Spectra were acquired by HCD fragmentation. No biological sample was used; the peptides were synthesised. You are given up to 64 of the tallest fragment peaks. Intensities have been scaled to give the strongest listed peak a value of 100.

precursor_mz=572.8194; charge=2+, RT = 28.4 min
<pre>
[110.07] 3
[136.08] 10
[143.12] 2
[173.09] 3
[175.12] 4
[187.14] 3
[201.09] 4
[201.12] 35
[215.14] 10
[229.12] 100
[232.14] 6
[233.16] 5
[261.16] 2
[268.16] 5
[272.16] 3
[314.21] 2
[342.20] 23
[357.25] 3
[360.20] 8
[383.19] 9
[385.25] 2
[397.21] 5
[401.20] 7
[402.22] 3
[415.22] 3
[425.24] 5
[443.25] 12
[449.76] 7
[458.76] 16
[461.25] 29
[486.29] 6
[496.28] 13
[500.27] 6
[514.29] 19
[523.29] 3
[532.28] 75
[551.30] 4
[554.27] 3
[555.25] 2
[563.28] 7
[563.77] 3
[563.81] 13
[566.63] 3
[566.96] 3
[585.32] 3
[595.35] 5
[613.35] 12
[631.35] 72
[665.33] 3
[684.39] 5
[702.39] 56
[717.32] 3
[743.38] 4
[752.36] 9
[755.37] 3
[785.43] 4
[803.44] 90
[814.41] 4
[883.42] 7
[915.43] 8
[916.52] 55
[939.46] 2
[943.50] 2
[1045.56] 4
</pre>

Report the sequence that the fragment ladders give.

From precursor m/z 572.8194 and charge 2+, the neutral mass comes to 1143.624 Da.

y ions: C-terminus first, starting mass water plus a proton (19.018):
y1 175.12: +156.10 = R
y2 232.14: +57.02 = G
y3 360.20: +128.06 = Q
y4 461.25: +101.05 = T
y5 532.28: +71.03 = A
y6 631.35: +99.07 = V
y7 702.39: +71.04 = A
y8 803.44: +101.05 = T
y9 916.52: +113.08 = L/I
y10 1045.56: +129.04 = E
What is left from the last y ion to MH+: 99.07 = V

Beginning at a proton (1.007), read the b ions from the N-terminus:
b2 229.12: +228.11 = a gap consistent with D + L/I, or E + V, or M + P
b3 342.20: +113.08 = L/I
b4 443.25: +101.05 = T
b5 514.29: +71.04 = A
b6 613.35: +99.06 = V
b7 684.39: +71.04 = A

The match is VEITAVATQGR (calculated mass 1143.625 Da). The mass differences alone cannot distinguish L from I.

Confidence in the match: 99%
Peaks accounted for: 173.09 = TA internal | 175.12 = y1 | 187.14 = IT-CO internal | 201.12 = a2 | 215.14 = IT internal | 229.12 = b2 | 232.14 = y2 | 272.16 = TAV internal | 314.21 = a3 | 342.20 = b3 | 360.20 = y3 | 385.25 = ITAV internal | 402.22 = y8++ | 415.22 = EITA internal | 425.24 = b4-H2O | 443.25 = b4 | 449.76 = y9-H2O++ | 458.76 = y9++ | 461.25 = y4 | 486.29 = a5 | 496.28 = b5-H2O | 514.29 = b5 | 523.29 = y10++ | 532.28 = y5 | 563.81 = parent-H2O++ | 595.35 = b6-H2O | 613.35 = b6 | 631.35 = y6 | 684.39 = b7 | 702.39 = y7 | 803.44 = y8 | 916.52 = y9 | 1045.56 = y10